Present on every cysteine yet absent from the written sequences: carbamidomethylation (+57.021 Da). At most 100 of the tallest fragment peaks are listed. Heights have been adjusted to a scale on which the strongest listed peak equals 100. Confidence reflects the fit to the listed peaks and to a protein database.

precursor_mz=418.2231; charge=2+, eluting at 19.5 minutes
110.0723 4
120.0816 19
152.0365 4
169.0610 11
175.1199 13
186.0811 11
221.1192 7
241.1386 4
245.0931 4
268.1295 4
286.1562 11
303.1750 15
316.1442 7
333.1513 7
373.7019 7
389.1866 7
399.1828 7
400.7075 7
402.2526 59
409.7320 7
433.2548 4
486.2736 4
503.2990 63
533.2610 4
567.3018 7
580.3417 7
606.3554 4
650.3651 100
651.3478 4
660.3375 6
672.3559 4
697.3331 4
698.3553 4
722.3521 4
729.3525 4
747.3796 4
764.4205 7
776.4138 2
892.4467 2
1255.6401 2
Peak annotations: [(120.0816, "immonium F"), (169.0610, "b2-NH3"), (175.1199, "y1"), (186.0811, "b2"), (286.1562, "y2-NH3"), (303.1750, "y2"), (333.1513, "b3"), (373.7019, "y6-H2O++"), (402.2526, "y3"), (486.2736, "y4-NH3"), (503.2990, "y4"), (533.2610, "b5"), (650.3651, "y5"), (747.3796, "y6-NH3"), (764.4205, "y6")]
First choice: ANFTVQR
Probability correct: 99%
Elemental formula: C36H58N12O11; Calculated monoisotopic mass: 834.4348 Da; Precursor mass error: -3.8 ppm; Intensity explained: 73%; Bonds covered: 6 of 6; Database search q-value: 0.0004; Measured neutral mass: 834.432 Da; Residues the ladder does not order: none

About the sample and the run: For digestion, trypsin was used.